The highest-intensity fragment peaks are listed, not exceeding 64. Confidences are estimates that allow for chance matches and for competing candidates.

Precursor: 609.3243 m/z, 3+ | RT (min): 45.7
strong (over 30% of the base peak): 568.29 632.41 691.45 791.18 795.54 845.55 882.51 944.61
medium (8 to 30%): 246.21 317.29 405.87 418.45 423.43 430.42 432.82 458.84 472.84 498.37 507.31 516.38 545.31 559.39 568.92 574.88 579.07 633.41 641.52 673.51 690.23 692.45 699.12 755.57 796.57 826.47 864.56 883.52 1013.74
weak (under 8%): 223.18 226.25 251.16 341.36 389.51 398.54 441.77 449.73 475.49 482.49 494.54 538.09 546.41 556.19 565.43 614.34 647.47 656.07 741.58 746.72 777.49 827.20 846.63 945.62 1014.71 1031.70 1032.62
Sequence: (+304.21)-LGDTPGVSYSDIAAR
Assignment confidence: near certain
Molecular formula: C72[13C]7H128N21[15N]O27
Cleavages seen: 12 of 14
Protein: Vacuolar protein sorting-associated protein 16 homolog (Vps16, A6HQ90)
Location: 511-525
Stretches of unproven order: D3-T4, P5-G6
Fragment matches:
  632.41 y6
  791.18 b13^2
  691.45 b4
  882.51 y8
  568.29 y11^2
  795.54 y7
  944.61 b7
  845.55 b6
  507.31 b8-H2O^2
  472.84 b7^2
  545.31 y5
  516.38 b8^2
  755.57 b12^2
  418.45 b1
  641.52 b10^2
  559.39 y11-H2O^2
  430.42 y4
  246.21 y2
  633.41 y6 M+1
  883.52 y8 M+1
  699.12 b11^2
  317.29 y3
  826.47 b14^2
  423.43 b6^2
  432.82 y8-H2O^2
  673.51 b4-H2O
  796.57 y7 M+1
  692.45 b4 M+1
  546.41 y5 M+1
  945.62 b7 M+1
  1031.70 b8
  777.49 y7-H2O
  441.77 y8^2
  614.34 y6-H2O
  846.63 b6 M+1
  475.49 b2
  398.54 y7^2
  1032.62 b8 M+1

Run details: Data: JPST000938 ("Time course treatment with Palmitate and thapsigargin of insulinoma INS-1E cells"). Taxon: Rattus rattus. Experimental condition: material: INS-1E insulinoma cells; strain: INS-1E. Proteolysis: trypsin. Instrument and fragmentation method: LTQ Orbitrap Velos, CID. Expect fragment mass errors of up to 0.5 m/z.